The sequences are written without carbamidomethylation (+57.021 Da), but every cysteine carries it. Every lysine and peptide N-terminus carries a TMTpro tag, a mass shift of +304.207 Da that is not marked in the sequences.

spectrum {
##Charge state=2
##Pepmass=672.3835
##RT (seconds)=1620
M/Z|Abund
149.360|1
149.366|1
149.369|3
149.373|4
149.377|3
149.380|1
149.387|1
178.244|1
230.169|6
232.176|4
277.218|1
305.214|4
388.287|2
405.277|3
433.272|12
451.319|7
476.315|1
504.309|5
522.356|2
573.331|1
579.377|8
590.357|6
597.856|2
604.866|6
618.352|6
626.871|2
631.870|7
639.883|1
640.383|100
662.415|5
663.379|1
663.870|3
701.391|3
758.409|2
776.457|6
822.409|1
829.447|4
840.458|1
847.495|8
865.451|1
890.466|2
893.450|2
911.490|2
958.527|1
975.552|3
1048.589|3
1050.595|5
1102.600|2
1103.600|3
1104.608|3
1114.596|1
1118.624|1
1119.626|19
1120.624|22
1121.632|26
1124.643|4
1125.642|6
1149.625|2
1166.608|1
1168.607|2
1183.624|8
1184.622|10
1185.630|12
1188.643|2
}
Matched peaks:
- 451.319: y1 +K
- 522.356: y2 +A
- 579.377: y3 +G
- 840.458: y5 +NM(ox)
- 911.490: y6 +A
- 433.272: b1 +Q
- 504.309: b2 +A
- 618.352: b3 +N
- 822.409: b5 +M(ox)G
- 893.450: b6 +A
- 662.415: y4-CH4SO
- 776.457: y5-CH4SO
- 847.495: y6-CH4SO
- 701.391: b4-CH4SO
- 758.409: b5-CH4SO
- 829.447: b6-CH4SO
- 405.277: a1
- 476.315: a2
- 590.357: a3
- 865.451: a6
- 640.383: p-CH4SO 2+
- 663.379: p-H2O 2+
- 663.870: p-NH3 2+
- 305.214: cleaved tag
Ranked matches: {"QANM(ox)GAK": "very strong"}
Modifications: oxidation on M4; Molecular formula: C44[13C]14H100N12[15N]4O17S; Monoisotopic mass: 1342.7524 Da; Mass error: +0.0 ppm; Explained intensity: 51%; Bonds covered: 6 of 6; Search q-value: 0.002; Peptide ends: one end was not made by the enzyme; Order taken from the database: none

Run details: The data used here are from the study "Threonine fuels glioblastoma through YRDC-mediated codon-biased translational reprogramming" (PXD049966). Derived from Homo sapiens. Recorded for this sample: strain: GSC456; material: glioblastoma stem cells; health: glioblastoma; fraction: 04. Digestion protease: trypsin. Fragmentation: HCD; instrument: Orbitrap Fusion Lumos.